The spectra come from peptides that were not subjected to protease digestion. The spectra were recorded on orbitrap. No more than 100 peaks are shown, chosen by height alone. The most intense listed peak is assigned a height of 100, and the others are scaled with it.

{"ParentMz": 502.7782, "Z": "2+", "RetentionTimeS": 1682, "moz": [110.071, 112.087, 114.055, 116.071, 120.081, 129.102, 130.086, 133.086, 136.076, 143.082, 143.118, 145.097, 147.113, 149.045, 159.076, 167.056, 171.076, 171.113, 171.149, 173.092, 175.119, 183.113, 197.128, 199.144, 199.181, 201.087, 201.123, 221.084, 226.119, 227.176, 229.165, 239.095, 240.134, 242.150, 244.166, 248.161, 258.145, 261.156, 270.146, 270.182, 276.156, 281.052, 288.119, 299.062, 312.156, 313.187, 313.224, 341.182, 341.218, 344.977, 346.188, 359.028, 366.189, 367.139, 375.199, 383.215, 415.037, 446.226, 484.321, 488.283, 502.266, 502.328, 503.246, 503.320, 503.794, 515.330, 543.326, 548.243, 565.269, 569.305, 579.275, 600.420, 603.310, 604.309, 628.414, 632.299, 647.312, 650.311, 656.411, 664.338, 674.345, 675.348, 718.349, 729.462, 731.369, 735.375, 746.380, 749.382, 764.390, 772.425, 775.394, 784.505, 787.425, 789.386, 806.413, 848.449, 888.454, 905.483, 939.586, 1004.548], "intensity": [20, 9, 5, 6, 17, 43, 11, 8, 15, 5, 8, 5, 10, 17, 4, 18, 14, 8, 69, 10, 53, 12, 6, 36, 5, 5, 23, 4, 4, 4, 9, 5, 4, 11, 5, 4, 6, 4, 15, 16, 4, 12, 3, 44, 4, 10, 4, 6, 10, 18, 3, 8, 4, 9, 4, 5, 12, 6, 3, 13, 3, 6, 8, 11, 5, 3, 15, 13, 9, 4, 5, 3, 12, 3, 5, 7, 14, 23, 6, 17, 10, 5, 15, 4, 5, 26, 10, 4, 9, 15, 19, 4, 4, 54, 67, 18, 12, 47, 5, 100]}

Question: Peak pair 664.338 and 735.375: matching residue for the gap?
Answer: With a residue mass of 71.037, alanine (A) matches the gap of 71.037.

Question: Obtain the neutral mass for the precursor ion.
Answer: Taking the proton mass 1.00728 off the m/z and then multiplying by 2 gives 1003.542 Da.

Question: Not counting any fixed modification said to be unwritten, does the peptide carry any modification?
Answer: No, there is none to report.

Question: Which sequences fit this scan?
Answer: VVAAVMCRR
Probability correct: 99%

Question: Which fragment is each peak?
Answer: y1 (175.119) | y4 (565.269) | y5 (664.338) | y6 (735.375) | y7 (806.413) | y8 (905.483) | b2 (199.144) | b3 (270.182) | b4 (341.218) | y4-17 (548.243) | y5-17 (647.312) | y6-17 (718.349) | y7-17 (789.386) | y8-17 (888.454) | a2 (171.149) | a4 (313.224) | prec (1004.548) | int. VAA (242.150) | Imm-R-17 (112.087)